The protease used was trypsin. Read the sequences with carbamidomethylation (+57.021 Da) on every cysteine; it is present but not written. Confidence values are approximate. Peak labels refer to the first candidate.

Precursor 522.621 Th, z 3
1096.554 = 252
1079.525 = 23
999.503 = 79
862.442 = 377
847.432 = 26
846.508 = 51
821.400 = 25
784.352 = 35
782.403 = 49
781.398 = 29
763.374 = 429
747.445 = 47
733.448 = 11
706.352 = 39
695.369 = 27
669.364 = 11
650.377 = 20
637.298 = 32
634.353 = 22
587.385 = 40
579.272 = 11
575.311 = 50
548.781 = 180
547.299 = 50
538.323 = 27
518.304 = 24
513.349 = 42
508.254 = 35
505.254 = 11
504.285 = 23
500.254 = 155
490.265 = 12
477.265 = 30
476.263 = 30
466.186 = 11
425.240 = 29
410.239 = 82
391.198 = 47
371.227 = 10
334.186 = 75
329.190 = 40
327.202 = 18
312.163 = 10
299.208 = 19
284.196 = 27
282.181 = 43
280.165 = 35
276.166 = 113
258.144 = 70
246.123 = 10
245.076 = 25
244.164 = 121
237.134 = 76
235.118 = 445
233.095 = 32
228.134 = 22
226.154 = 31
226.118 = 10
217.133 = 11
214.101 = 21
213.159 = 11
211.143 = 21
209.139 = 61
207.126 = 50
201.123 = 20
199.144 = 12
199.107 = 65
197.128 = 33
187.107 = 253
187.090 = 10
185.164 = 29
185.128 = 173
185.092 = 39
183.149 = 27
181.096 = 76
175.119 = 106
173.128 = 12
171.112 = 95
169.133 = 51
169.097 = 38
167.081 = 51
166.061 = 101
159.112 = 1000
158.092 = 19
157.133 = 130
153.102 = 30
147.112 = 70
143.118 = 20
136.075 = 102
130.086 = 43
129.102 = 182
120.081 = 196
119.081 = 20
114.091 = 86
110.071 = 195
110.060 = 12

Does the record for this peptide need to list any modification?
No modification to report.

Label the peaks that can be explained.
175.119  y1
276.166  y2
575.311  y5
706.352  y6
763.374  y7
862.442  y8
999.503  y9
500.254  y9++
1096.554  y10
548.781  y10++
187.107  b2
258.144  b3
371.227  b4
158.092  y1-NH3
1079.525  y10-NH3
169.097  b2-H2O
159.112  a2
143.118  internal-VA-CO
157.133  internal-AL-CO
169.133  internal-VP-CO
171.112  internal-VA
185.128  internal-AL
185.164  internal-LV-CO
197.128  internal-VP
209.139  internal-HV-CO
213.159  internal-LV
235.118  internal-PH
237.134  internal-HV
284.196  internal-VAL
334.186  internal-VPH
579.272  internal-PHVGMG
110.071  imm H

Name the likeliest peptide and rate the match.
SVALVPHVGMGLETR, 99%